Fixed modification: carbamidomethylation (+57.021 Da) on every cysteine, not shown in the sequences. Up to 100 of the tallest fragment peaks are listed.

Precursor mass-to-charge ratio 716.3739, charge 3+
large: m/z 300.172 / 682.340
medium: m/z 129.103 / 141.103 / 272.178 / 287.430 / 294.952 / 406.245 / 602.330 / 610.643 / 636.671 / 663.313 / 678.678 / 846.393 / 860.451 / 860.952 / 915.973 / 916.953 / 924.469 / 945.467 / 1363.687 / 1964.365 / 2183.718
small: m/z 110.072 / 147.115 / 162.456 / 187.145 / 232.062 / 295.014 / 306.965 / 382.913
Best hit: LWQDLKPPSHVEN[Deamidated]GQELR - 90%
Calculated monoisotopic mass: 2146.0807 Da
Precursor mass error: +8.9 ppm
Bond coverage: 7 of 17
Order not fixed by the main ion series: D4-K6, P7-H10, E12-N13, G14-R18
Peak annotations:
* 110.07 = imm. H
* 272.18 = a2+
* 300.17 = b2+
* 602.33 = y5+
* 678.68 = y17+++
* 682.34 = y12++
* 846.39 = y7+
* 860.45 = y15++
* 860.95 = y15++ M+1
* 915.97 = y16-NH3++
* 924.47 = y16++
* 945.47 = y8+
* 1363.69 = y12+

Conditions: Sample organism: Homo sapiens. Proteins were cut into peptides with trypsin. Fragmentation was carried out by HCD.